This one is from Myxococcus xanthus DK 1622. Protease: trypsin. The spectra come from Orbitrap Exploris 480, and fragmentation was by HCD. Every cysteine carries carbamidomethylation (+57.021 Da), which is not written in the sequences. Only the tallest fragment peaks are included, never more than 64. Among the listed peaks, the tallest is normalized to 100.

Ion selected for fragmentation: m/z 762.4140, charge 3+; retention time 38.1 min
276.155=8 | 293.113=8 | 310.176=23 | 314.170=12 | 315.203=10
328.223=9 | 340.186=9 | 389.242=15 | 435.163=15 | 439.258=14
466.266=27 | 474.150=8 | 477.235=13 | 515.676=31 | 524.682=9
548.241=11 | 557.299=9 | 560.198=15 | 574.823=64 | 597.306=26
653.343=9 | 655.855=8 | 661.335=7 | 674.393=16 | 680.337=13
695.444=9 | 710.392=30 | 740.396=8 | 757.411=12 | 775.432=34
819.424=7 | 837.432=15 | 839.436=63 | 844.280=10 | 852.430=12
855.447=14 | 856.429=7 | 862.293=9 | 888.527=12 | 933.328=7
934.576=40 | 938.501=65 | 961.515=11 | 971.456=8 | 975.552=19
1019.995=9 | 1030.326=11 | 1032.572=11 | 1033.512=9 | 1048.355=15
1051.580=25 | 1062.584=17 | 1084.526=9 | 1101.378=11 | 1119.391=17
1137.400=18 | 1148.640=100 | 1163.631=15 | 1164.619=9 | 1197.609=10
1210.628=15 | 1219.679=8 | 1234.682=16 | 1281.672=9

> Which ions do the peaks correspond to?
y2 +EK	276.155
y3 +L	389.242
y5 +WV	674.393
y6 +T	775.432
y7 +L	888.527
y8 +S	975.552
y9 +S	1062.584
y10 +T	1163.631
y11 +A	1234.682
b3 +LAE	314.170
b6 +PEL	653.343
b8 +TT	855.447
b10 +PV	1051.580
y6-18	757.411
b8-18	837.432
int(PEL)	340.186

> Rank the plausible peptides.
LAEPELTTPVATSSLTWVLEK (99%)
Probably mixed in: DANGDECTTTAPLVELMGVYK (3+, m/z 762.02): y2 310.176, y4 466.266, y5 597.306, y6 710.392, y7 839.436, y8 938.501, y10 1148.640, y11 1219.679